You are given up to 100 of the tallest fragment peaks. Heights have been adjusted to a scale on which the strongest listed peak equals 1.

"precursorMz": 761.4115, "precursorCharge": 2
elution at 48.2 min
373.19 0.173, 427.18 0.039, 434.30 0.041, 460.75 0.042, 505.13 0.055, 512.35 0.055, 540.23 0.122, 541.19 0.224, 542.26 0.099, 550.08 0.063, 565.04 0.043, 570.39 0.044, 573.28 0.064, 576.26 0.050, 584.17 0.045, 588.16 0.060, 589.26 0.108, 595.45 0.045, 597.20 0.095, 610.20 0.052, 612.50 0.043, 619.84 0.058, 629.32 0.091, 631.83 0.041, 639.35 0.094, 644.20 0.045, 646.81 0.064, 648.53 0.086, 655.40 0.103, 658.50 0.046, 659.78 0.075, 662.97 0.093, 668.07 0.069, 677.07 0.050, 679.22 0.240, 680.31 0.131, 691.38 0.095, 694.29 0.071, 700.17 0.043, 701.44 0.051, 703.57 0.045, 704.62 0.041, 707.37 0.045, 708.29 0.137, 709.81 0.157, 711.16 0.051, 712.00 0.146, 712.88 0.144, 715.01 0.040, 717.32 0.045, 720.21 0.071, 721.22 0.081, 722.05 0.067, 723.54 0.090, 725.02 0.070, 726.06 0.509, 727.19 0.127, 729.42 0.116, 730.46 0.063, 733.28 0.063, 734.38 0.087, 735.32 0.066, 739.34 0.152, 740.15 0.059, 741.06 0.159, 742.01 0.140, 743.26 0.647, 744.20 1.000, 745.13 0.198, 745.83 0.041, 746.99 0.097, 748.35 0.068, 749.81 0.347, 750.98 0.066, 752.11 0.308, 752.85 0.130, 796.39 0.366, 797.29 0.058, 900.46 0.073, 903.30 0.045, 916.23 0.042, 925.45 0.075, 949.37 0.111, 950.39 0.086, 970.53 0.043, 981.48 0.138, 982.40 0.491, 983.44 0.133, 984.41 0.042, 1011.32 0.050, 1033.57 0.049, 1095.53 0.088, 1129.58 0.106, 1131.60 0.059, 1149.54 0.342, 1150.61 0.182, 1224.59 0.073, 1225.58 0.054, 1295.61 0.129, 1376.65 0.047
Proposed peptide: LLAELGEGPTPAPEK [confident]
Error: -0.1 ppm
Share of listed intensity explained: 32%
Bonds covered: 9 of 14
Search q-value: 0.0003
Matched peaks: {"y3": 373.19, "a5": 512.35, "b5": 540.23, "y5": 541.19, "y5 13C": 542.26, "b6": 597.20, "y13^2": 648.53, "b7-H2O": 708.29, "y7": 739.34, "y7 13C": 740.15, "p-H2O^2": 752.11, "y8": 796.39, "y8 13C": 797.29, "y9": 925.45, "b10": 981.48, "y10": 982.40, "y10 13C": 983.44, "y11": 1095.53, "b12-H2O": 1131.60, "b12": 1149.54, "b12 13C": 1150.61, "y12": 1224.59, "y12 13C": 1225.58, "y13": 1295.61}

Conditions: Protein digestion was performed with trypsin. Fragmentation type: CID. Fragment tolerance: 0.5 m/z.